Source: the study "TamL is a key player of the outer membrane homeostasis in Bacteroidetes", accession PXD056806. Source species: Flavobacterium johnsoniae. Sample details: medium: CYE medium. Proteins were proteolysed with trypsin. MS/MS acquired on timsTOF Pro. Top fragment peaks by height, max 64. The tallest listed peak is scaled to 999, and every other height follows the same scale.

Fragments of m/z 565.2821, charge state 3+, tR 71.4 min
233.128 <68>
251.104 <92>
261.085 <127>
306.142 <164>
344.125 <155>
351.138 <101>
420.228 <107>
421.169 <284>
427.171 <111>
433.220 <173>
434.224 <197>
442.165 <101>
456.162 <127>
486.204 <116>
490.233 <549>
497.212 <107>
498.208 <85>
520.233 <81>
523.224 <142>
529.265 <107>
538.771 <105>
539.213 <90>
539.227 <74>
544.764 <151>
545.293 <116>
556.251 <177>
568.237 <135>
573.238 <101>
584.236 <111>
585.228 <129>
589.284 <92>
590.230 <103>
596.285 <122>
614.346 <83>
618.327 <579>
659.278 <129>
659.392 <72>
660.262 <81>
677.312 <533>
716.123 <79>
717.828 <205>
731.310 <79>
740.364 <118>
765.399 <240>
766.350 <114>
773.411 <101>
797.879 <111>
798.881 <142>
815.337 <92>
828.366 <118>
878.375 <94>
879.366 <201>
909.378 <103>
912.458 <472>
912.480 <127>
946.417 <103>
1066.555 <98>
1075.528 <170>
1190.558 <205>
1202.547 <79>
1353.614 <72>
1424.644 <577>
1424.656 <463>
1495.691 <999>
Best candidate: VVAAYDYFFKPMDK (confidence 0.99)
Elemental formula: C82H116N16O21S; Mass error: +1.4 ppm; Bonds covered: 10 of 13; Measured neutral mass: 1692.824 Da; Stretches of unproven order: P11-K14
Fragment assignments: [(344.125, "internal PMD"), (421.169, "internal AAYD"), (490.233, "y4"), (529.265, "y8-H2O^2"), (618.327, "y5"), (677.312, "y10^2"), (765.399, "y6"), (797.879, "y13^2"), (912.458, "y7"), (1075.528, "y8"), (1190.558, "y9"), (1353.614, "y10"), (1424.656, "y11"), (1495.691, "y12")]